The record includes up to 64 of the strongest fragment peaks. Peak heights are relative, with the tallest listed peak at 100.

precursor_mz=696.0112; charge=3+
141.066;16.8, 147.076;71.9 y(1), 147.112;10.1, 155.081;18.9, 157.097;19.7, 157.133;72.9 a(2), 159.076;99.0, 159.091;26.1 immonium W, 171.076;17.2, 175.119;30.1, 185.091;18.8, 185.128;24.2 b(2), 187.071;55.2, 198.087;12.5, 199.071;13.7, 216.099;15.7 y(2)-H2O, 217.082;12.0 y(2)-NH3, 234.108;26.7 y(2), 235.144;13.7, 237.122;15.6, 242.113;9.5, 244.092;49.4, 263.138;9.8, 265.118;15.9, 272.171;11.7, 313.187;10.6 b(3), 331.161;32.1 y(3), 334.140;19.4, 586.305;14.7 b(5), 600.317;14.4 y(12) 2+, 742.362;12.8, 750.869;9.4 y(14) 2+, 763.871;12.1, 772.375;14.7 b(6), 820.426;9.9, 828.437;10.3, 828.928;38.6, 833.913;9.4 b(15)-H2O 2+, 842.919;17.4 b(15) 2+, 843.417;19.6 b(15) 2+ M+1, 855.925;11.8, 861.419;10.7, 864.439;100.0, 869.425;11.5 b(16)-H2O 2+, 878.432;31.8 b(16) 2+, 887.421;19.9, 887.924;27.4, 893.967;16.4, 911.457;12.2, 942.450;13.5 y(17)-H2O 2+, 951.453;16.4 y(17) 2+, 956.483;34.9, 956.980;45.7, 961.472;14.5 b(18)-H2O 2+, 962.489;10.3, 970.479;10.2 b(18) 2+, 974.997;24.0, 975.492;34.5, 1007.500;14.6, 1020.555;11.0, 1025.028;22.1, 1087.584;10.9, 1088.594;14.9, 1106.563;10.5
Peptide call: AIQSWWDRNLGRGGSAPSQ 99%
Elemental formula: C90H136N30O28 | Calculated monoisotopic mass: 2085.0140 Da | Explained intensity: 33% | Bond coverage: 9 of 18 | From protein: BCL2 associated agonist of cell death (BAD, F7DN67) | Location: 161-179 | Precursor neutral mass: 2085.012 Da | Order not fixed by the main ion series: A1-I2, S4-W5, R8-S15

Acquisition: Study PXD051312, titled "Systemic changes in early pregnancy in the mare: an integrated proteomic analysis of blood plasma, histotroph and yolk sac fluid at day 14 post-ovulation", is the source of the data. The sample originates from Equus caballus. Protein cleavage by trypsin. Ions fragmented via HCD.